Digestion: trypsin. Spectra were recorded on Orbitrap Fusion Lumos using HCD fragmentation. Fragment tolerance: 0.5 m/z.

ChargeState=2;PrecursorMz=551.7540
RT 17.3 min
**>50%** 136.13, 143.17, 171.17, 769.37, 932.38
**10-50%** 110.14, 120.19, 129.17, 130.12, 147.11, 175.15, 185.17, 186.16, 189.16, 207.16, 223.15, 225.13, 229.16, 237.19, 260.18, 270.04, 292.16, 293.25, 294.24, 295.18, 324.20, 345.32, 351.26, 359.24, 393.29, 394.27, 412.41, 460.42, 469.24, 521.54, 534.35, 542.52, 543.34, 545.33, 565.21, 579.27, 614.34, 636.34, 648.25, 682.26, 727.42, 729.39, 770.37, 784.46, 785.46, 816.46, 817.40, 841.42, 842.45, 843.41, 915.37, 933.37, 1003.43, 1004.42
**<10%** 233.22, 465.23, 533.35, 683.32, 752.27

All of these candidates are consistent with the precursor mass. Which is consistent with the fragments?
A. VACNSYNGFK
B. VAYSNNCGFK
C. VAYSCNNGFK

Candidate C: VAYSCNNGFK. b and y ions matched: 8 for A, 9 for B and 11 for C.

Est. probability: 99%
Annotation:
120.19	immonium F
129.17	y1-H2O
136.13	immonium Y
143.17	a2
147.11	y1
171.17	b2
294.24	y2
351.26	y3
393.29	a4
465.23	y4
579.27	y5
682.26	y6
683.32	y6 isotope
752.27	b7
769.37	y7
770.37	y7 isotope
915.37	y8-NH3
932.38	y8
933.37	y8 isotope
1003.43	y9
1004.42	y9 isotope